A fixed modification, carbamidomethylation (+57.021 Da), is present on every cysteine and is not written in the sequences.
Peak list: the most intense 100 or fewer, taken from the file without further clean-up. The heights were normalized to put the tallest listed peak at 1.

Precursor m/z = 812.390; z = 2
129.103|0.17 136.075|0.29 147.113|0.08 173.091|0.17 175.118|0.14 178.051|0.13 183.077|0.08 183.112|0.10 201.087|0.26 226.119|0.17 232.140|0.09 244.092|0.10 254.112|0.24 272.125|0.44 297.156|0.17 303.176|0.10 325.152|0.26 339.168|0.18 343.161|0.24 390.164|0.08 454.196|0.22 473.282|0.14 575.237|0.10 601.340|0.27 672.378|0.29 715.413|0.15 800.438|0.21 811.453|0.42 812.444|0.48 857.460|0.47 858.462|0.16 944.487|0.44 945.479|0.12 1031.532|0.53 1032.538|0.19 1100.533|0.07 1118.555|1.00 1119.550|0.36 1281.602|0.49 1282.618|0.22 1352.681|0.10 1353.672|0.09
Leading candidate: EAAAYSSSGGAAGAGLAGR - 0.99
Elemental formula: C66H106N22O26; Calculated monoisotopic mass: 1622.7649 Da; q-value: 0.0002; Organism: Rattus norvegicus; Measured neutral mass: 1622.765 Da; Order not fixed by the main ion series: E1-A2, G10-A11, G13-A14, G15-L16
Assigned peaks: immonium Y (136.075) | a2+ (173.091) | y1+ (175.118) | b2-H2O+ (183.077) | b2+ (201.087) | y2+ (232.140) | b3-H2O+ (254.112) | b3+ (272.125) | y3+ (303.176) | b4-H2O+ (325.152) | b4+ (343.161) | y5+ (473.282) | b6-H2O+ (575.237) | y7+ (601.340) | y8+ (672.378) | y10+ (800.438) | y11+ (857.460) | y11+ 13C (858.462) | y12+ (944.487) | y13+ (1031.532) | y13+ 13C (1032.538) | y14-H2O+ (1100.533) | y14+ (1118.555) | y14+ 13C (1119.550) | y15+ (1281.602)

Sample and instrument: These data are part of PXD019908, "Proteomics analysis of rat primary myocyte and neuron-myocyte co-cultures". The sample analysed here came from Rattus norvegicus. The sample: material: neonatal cardiomyocyte and sympathetic neuron co-culture cells; treatment: co-culture with sympathetic stellate neurons. Digestion protease: trypsin. MS/MS acquired on Q Exactive.